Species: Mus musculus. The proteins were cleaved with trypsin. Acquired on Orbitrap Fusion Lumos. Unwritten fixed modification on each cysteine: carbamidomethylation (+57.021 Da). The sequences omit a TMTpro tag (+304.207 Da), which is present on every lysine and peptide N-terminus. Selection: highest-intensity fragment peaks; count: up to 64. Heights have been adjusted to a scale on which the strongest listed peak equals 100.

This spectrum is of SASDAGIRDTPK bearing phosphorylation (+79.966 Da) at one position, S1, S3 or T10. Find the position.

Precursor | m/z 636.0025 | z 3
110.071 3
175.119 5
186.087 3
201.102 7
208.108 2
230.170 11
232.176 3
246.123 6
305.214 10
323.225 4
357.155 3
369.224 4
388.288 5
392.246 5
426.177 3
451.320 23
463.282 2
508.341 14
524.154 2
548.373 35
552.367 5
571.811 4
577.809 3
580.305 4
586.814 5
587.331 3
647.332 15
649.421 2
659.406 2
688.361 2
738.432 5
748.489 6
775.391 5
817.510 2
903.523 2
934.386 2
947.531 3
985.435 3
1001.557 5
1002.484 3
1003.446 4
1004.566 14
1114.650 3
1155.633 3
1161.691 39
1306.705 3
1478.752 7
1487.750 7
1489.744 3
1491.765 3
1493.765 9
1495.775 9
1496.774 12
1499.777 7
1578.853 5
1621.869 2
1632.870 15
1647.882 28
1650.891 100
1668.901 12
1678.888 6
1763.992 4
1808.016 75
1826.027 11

Modification site S3, peptide SAS(+79.97)DAGIRDTPK. On the basis of b1 at 392.246 and b2 at 463.282, the site that fits is S3, not S1. The modification must be on S3, not on T10, to fit y3 at 649.421 and y8 at 1161.691.

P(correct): 0.99
Ions assigned:
  305.214 intact tag
  392.246 b1
  451.320 y1
  463.282 b2
  548.373 y2
  580.305 b9-98^2
  647.332 b4-98
  649.421 y3
  775.391 b6-98
  903.523 y5-17
  1161.691 y8